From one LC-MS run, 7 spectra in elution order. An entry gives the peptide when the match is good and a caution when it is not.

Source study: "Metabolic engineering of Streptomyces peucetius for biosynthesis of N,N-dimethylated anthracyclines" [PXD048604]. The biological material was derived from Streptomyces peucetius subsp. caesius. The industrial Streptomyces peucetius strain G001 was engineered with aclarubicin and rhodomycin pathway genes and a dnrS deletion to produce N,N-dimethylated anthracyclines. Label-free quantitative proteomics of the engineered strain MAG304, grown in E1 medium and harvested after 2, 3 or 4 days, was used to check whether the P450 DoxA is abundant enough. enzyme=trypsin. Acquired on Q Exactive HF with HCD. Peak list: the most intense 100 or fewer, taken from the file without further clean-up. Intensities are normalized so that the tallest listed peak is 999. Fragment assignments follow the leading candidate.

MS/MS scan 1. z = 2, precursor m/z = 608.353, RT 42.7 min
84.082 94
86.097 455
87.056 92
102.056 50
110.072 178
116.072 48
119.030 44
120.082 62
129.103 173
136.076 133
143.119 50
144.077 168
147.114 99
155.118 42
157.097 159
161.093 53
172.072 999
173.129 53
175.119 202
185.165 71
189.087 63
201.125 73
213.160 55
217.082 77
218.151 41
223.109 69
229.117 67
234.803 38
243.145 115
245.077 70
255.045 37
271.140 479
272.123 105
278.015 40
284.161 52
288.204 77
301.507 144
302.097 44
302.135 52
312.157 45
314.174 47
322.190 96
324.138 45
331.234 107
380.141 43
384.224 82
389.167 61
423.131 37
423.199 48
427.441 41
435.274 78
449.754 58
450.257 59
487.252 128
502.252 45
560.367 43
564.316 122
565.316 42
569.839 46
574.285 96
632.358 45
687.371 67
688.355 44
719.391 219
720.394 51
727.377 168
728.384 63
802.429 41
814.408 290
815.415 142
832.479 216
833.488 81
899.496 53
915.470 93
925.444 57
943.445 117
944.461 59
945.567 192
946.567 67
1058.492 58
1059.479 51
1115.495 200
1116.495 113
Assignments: y1 +K = 147.11; y2 +A = 218.15; y3 +L = 331.23; y6 +TAE = 632.36; y7 +S = 719.39; y8 +L = 832.48; y9 +I = 945.57; b2 +[Carbamidomethyl]-GG = 172.07; b3 +V = 271.14; b4 +I = 384.22; y1-H2O = 129.10; y2-NH3 = 201.13; a1 = 87.06; a2 = 144.08; a3 = 243.15; internal GV = 157.10; internal ST-CO = 161.09; internal VI-CO = 185.17; internal ST = 189.09; internal VI = 213.16; internal TAE = 302.14; internal AEL = 314.17; internal STAE = 389.17; K-NH3 immonium = 84.08; L/I immonium = 86.10; E immonium = 102.06; y7 M+1 = 720.39; y8 M+1 = 833.49; y9 M+1 = 946.57
Possible peptides: {"[Carbamidomethyl]-GGVILSTAELAK": "70%", "other": "30%"}

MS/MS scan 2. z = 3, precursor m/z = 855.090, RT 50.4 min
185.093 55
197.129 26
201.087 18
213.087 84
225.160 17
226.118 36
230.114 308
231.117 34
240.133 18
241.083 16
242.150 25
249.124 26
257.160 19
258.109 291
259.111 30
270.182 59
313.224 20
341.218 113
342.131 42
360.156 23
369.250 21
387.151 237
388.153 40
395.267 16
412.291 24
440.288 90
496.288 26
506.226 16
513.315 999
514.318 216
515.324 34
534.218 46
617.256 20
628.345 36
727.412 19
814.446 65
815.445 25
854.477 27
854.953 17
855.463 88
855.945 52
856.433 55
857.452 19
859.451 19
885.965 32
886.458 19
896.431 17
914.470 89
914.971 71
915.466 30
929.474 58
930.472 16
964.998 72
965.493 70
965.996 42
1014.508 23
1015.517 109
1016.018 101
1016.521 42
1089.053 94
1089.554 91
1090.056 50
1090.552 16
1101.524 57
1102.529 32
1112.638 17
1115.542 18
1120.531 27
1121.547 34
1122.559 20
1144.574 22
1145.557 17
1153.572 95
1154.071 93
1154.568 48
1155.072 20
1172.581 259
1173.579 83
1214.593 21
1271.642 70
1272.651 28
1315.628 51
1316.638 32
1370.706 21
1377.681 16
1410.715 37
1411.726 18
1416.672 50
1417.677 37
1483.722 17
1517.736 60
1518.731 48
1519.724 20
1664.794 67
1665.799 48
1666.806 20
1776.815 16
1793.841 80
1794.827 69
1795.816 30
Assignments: y5 = 513.32; y5++ = 257.16; y6 +D = 628.35; y7 +V = 727.41; y8 +S = 814.45; y9 +D = 929.47; y11 +GD = 1101.52; y12 +I = 1214.59; y14 +PV = 1410.72; y16++ +FR = 857.45; y17++ +G = 885.97; y18++ +G = 914.47; y19++ +T = 965.00; y20++ +T = 1015.52; y21++ +F = 1089.05; y22++ +E = 1153.57; b2 +[Carbamidomethyl]-AE = 258.11; b3 +E = 387.15; b4 +F = 534.22; y5-NH3 = 496.29; y22-H2O++ = 1144.57; b5-H2O = 617.26; a2 = 230.11; a4 = 506.23; internal DP-CO = 185.09; internal PV = 197.13; internal DP = 213.09; internal PAA = 240.13; internal AAV = 242.15; internal FT = 249.12; internal VIG = 270.18; a2 M+1 = 231.12; b2 M+1 = 259.11; b3 M+1 = 388.15; y5 M+1 = 514.32; y5 M+2 = 515.32; y8 M+1 = 815.45; y18++ M+1 = 914.97; y18++ M+2 = 915.47; y9 M+1 = 930.47; y19++ M+1 = 965.49; y19++ M+2 = 966.00; y20++ M+1 = 1016.02; y20++ M+2 = 1016.52; y21++ M+1 = 1089.55; y21++ M+2 = 1090.06; y21++ M+3 = 1090.55; y11 M+1 = 1102.53; y22++ M+1 = 1154.07; y22++ M+2 = 1154.57; y22++ M+3 = 1155.07; y14 M+1 = 1411.73
Possible peptides: {"[Carbamidomethyl]-AEEFTTGGFRPVIGDDSVDPAAVR": "70%", "other": "30%"}

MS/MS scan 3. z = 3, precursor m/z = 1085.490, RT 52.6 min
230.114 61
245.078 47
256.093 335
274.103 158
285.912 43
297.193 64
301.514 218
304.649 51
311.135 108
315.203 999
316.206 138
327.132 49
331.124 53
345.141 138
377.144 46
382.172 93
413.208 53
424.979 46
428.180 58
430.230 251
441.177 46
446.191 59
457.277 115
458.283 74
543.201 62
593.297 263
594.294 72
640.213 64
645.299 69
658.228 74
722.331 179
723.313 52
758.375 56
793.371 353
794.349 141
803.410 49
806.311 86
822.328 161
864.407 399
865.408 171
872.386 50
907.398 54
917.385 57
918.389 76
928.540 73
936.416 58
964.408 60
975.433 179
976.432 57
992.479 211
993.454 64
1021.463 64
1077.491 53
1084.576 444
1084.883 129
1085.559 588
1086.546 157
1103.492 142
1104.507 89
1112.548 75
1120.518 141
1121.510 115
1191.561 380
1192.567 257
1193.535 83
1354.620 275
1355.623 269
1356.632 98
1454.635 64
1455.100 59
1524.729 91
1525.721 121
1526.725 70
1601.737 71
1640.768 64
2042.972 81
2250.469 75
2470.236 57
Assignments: y3 +PAK = 315.20; y4 +D = 430.23; y5 +Y = 593.30; y6 +E = 722.33; y7 +A = 793.37; y8 +A = 864.41; y9 +Q = 992.48; y10 +Q = 1120.52; y11 +A = 1191.56; y12 +Y = 1354.62; y14 +GL = 1524.73; y18 = 2042.97; y25++ = 1454.64; b3 +DTG = 274.10; b4 +A = 345.14; b5 +T = 446.19; b8 +DNF = 822.33; y3-H2O = 297.19; y4-NH3 = 413.21; y9-NH3 = 975.43; y10-NH3 = 1103.49; b3-H2O = 256.09; b4-H2O = 327.13; b5-H2O = 428.18; b6-H2O = 543.20; b7-NH3 = 658.23; b9-H2O = 917.39; b9-NH3 = 918.39; internal TGA = 230.11; internal TDN = 331.12; internal DNF = 377.14; y3 M+1 = 316.21; y8 M+1 = 865.41; y9-NH3 M+1 = 976.43; y11 M+1 = 1192.57; y12 M+1 = 1355.62; y12 M+2 = 1356.63; y14 M+1 = 1525.72; y14 M+2 = 1526.73
Possible peptides: {"DTGATDNFIC[Carbamidomethyl]DKQFDGLYAQQAAEYDPAK with an M+2 precursor": "98%"}

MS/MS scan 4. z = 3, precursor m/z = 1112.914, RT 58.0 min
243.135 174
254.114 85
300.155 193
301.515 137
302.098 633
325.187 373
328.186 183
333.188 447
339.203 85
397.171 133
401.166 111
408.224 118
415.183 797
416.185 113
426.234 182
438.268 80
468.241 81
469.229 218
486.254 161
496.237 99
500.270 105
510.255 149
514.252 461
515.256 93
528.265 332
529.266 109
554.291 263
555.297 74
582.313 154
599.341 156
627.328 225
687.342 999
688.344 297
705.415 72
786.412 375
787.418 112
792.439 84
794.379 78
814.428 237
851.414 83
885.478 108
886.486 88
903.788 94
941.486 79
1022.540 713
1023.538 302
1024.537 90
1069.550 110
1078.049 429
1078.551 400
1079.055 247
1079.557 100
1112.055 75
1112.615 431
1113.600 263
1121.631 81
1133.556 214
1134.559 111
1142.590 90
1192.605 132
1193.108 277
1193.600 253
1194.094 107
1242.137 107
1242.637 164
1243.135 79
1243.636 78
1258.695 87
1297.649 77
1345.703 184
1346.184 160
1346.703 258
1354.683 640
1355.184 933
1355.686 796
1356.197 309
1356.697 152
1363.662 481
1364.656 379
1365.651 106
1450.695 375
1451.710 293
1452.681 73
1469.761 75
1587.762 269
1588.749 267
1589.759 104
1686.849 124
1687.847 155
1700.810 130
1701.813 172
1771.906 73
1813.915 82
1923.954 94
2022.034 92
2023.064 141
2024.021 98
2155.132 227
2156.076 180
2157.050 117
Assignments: y3 +SAR = 333.19; y7 = 687.34; y8 +V = 786.41; y9 +V = 885.48; y10 +H = 1022.54; y13 +PED = 1363.66; y14 +S = 1450.70; y15 +H = 1587.76; y15++ = 794.38; y16 +L = 1700.81; y17 +L = 1813.92; y20 +PML = 2155.13; y20++ = 1078.05; y22++ +TQ = 1192.61; y23++ +V = 1242.14; y25++ +PQ = 1354.68; b3 +LVD = 328.19; b5 +GE = 514.25; b6 +L = 627.33; y20-NH3++ = 1069.55; y21-NH3++ = 1133.56; y24-NH3++ = 1297.65; y25-H2O++ = 1345.70; y25-NH3++ = 1346.18; b5-H2O = 496.24; a5 = 486.25; a6 = 599.34; internal EL = 243.14; internal GEL = 300.16; internal DGE = 302.10; internal PQV = 325.19; internal LPQ = 339.20; internal VDGE = 401.17; internal DGEL = 415.18; internal PQVT = 426.23; internal LPQV = 438.27; internal PQVTQ = 554.29; internal PMLLLH = 705.42; internal DGEL M+1 = 416.19; b5 M+1 = 515.26; internal PQVTQ M+1 = 555.30; y7 M+1 = 688.34; y8 M+1 = 787.42; y9 M+1 = 886.49; y10 M+1 = 1023.54; y10 M+2 = 1024.54; y20++ M+1 = 1078.55; y20++ M+2 = 1079.06; y20++ M+3 = 1079.56; y22++ M+1 = 1193.11; y22++ M+2 = 1193.60; y22++ M+3 = 1194.09; y23++ M+1 = 1242.64; y23++ M+2 = 1243.14; y23++ M+3 = 1243.64; y25++ M+1 = 1355.18; y25++ M+2 = 1355.69; y25++ M+3 = 1356.20; y13 M+1 = 1364.66; y13 M+2 = 1365.65; y14 M+1 = 1451.71; y16 M+1 = 1701.81
Possible peptides: {"LVDGELPQVTQPMLLLHSPEDHVVPAADSAR with an M+2 precursor": "99%"}

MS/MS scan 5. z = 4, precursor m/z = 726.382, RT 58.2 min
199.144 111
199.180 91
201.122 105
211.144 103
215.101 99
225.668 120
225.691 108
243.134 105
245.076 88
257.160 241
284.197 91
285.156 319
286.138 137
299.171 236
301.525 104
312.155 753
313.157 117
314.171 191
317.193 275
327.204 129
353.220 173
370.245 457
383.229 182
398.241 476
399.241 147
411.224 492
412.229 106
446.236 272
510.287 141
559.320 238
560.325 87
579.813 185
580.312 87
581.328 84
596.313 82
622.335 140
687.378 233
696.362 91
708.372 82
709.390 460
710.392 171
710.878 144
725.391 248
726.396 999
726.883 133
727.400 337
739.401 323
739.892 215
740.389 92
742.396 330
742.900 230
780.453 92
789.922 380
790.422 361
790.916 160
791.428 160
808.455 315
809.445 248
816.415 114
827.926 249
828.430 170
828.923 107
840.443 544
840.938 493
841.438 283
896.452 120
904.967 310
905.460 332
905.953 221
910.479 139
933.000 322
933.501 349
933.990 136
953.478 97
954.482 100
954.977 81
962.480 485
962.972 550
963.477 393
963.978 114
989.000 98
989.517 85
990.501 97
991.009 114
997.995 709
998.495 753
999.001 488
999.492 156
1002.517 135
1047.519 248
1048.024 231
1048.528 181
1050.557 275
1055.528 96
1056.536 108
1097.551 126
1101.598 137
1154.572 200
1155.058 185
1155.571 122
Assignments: y3 +AAR = 317.19; y4 +E = 446.24; y5 +L = 559.32; y6 +Q = 687.38; y7 +E = 816.42; y9 +SV = 1002.52; y10 +V = 1101.60; y12++ +YR = 710.88; y13++ +G = 739.40; y14++ +T = 789.92; y15++ +T = 840.44; y16++ +E = 904.97; y17++ +D = 962.48; y18++ +A = 998.00; y19++ +V = 1047.52; y21++ +DV = 1154.57; b4 = 299.17; b5 +V = 398.24; b8 +PVD = 709.39; b9 +V = 808.46; y16-NH3++ = 896.45; y17-H2O++ = 953.48; y18-H2O++ = 989.00; a5 = 370.25; internal VV = 199.14; internal VD = 215.10; internal LE = 243.13; internal DE = 245.08; internal AGGV = 285.16; internal VAD = 286.14; internal PVD = 312.16; internal VDV = 314.17; internal GVPV = 353.22; internal VPVD = 411.22; internal PVDVVA = 581.33; internal PVD M+1 = 313.16; b5 M+1 = 399.24; internal VPVD M+1 = 412.23; y5 M+1 = 560.33; b8 M+1 = 710.39; y14++ M+1 = 790.42; y14++ M+2 = 790.92; y15++ M+1 = 840.94; y15++ M+2 = 841.44; y18++ M+1 = 998.50; y18++ M+2 = 999.00; y19++ M+1 = 1048.02; y19++ M+2 = 1048.53
Possible peptides: {"LAGGVPVDVVADETTGYRVSVEQLEAAR with an M+1 precursor": "99%"}

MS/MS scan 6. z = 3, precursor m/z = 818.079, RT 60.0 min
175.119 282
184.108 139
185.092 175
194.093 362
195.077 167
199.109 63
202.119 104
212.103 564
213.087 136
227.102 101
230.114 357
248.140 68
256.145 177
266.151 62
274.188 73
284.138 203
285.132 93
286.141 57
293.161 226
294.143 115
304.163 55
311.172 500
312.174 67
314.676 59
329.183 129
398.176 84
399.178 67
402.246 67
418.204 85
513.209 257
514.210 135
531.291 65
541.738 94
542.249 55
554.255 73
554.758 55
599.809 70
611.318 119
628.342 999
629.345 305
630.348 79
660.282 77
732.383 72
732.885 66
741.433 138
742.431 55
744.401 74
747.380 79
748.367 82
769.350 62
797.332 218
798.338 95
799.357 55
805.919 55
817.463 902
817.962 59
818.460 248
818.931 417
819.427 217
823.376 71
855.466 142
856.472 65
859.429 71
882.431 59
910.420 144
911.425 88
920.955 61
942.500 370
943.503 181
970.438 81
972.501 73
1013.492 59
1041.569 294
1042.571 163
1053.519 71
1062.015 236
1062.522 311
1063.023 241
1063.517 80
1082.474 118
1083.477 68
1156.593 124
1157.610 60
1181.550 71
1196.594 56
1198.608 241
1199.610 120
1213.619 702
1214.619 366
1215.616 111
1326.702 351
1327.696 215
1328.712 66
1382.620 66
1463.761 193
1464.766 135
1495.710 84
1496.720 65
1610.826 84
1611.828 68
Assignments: y1 +R = 175.12; y2 +E = 304.16; y3 +N = 418.20; y4 +L = 531.29; y4++ = 266.15; y5 +P = 628.34; y5++ = 314.68; y6 +L = 741.43; y7 +N = 855.47; y8 +S = 942.50; y9 +V = 1041.57; y10 +D = 1156.59; y11 +G = 1213.62; y12 +L = 1326.70; y13 +H = 1463.76; y13++ = 732.38; y14 +F = 1610.83; y14++ = 805.92; y17++ +WND = 1013.49; y18++ +P = 1062.02; b2 +QT = 230.11; b3 +V = 329.18; y5-NH3 = 611.32; y11-NH3 = 1196.59; y18-NH3++ = 1053.52; b2-H2O = 212.10; b2-NH3 = 213.09; b3-H2O = 311.17; b7-H2O = 823.38; b8-H2O = 970.44; b9-H2O++ = 554.26; a2 = 202.12; internal PW-CO = 256.15; internal PW = 284.14; internal LGD = 286.14; internal PWND = 513.21; internal PWNDF = 660.28; internal PWNDFH = 797.33; b3-H2O M+1 = 312.17; internal PWND M+1 = 514.21; b9-H2O++ M+1 = 554.76; y5 M+1 = 629.35; y5 M+2 = 630.35; y13++ M+1 = 732.89; y6 M+1 = 742.43; internal PWNDFH M+1 = 798.34; y7 M+1 = 856.47; y8 M+1 = 943.50; y9 M+1 = 1042.57; y18++ M+1 = 1062.52; y18++ M+2 = 1063.02; y18++ M+3 = 1063.52; y11 M+1 = 1214.62; y11 M+2 = 1215.62; y12 M+1 = 1327.70; y13 M+1 = 1464.77; y14 M+1 = 1611.83
Possible peptides: {"QTVPWNDFHLGDVSNLPLNER with an M+1 precursor": "99%"}

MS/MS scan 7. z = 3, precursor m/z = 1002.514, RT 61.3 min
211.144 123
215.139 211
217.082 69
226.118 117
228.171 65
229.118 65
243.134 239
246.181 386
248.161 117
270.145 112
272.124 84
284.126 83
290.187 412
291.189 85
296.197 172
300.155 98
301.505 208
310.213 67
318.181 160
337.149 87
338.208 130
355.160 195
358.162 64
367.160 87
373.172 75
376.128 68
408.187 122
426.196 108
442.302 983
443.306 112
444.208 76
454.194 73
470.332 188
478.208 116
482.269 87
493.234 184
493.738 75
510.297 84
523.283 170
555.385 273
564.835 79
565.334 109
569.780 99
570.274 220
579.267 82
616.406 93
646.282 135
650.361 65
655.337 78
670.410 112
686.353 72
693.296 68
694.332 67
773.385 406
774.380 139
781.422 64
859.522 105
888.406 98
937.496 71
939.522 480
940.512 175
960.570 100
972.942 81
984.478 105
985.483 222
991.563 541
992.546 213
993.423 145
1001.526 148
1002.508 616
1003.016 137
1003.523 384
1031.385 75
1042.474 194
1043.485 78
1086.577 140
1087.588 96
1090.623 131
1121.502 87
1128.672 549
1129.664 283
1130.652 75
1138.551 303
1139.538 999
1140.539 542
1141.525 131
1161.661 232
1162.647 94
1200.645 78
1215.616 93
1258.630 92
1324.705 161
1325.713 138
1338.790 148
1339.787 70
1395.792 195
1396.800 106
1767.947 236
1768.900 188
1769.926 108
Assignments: y2 +VK = 246.18; y5 +GYG = 523.28; y6 +Y = 686.35; y7 +S = 773.39; y8 +N[Deamidated] = 888.41; y9++ +P = 493.23; y10 +G = 1042.47; y11 +P = 1139.54; y11++ = 570.27; b3 +EAA = 272.12; b4 +T = 373.17; b5 +A = 444.21; b12 = 1258.63; b17 = 1767.95; y2-H2O = 228.17; b4-H2O = 355.16; b5-H2O = 426.20; b7-H2O = 646.28; p+++ = 1002.51; internal DPA = 284.13; internal PGPN[Deamidated] = 367.16; internal PGPN[Deamidated]S = 454.19; internal PLRD = 482.27; internal PLRDPA = 650.36; y9++ M+1 = 493.74; y10 M+1 = 1043.49; y11 M+1 = 1140.54
Possible peptides: {"EAATAYGLPLRDPALLDVPGPN[Deamidated]SYGYGVK": "90%"}